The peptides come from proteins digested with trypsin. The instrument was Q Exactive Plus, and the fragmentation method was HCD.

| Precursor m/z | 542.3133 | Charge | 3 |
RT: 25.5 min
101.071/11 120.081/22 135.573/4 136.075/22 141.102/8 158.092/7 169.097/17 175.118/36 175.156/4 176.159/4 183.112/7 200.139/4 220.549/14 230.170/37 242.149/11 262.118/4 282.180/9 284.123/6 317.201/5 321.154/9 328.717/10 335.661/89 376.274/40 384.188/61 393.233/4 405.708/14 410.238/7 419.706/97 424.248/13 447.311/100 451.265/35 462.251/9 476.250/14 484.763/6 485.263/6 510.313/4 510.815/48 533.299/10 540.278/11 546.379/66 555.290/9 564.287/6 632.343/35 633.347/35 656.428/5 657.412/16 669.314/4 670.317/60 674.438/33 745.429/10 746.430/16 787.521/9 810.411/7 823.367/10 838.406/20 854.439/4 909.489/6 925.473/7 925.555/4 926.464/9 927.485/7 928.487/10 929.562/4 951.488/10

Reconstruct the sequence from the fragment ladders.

Given a precursor m/z of 542.3133 and a charge of 3+, the neutral mass equals 1623.918 Da.

y ladder, read from the C-terminal end, beginning with water plus a proton (19.018):
y1 376.274: +357.256 = K(+229.16)
y2 447.311: +71.037 = A
y3 546.379: +99.068 = V
y4 674.438: +128.059 = Q
y5 787.521: +113.083 = L/I
From the last y ion up to MH+: 837.40 = an open gap

Take a proton (1.007) as the start and read the b series from the N-terminus:
b2 424.248: +423.241 = perhaps G + H, after taking off the terminal +229.16 (order unknown)
b3 555.290: +131.042 = M
b4 670.317: +115.027 = D
b6 838.406: +168.089 = perhaps A + P (order unknown)
b7 951.488: +113.082 = L/I

From these steps alone: <423.241>MD<168.089>LQVAK[+229.1629]. Mass does not tell L from I, so L stands for either.

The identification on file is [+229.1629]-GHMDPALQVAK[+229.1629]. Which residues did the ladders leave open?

The gap of 423.241 is [+229.1629]-GH, calculated 423.243.
The gap of 168.089 is PA, calculated 168.090.
The peptide's calculated mass is 1623.917 Da.

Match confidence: confident
Interpreted peaks: {"imm(Q)": 101.071, "PA-CO internal": 141.102, "PA internal": 169.097, "tag ion": 230.170, "LQ internal": 242.149, "PAL internal": 282.180, "DPA internal": 284.123, "b(4)^2+": 335.661, "y(1)": 376.274, "b(5)^2+": 384.188, "PALQ internal": 410.238, "b(6)^2+": 419.706, "b(2)": 424.248, "y(2)": 447.311, "b(7)^2+": 476.250, "b(8)^2+": 540.278, "y(3)": 546.379, "b(3)": 555.290, "y(4)-H2O": 656.428, "y(4)-NH3": 657.412, "b(4)": 670.317, "y(4)": 674.438, "y(5)": 787.521, "a(6)": 810.411, "b(6)": 838.406, "b(7)": 951.488}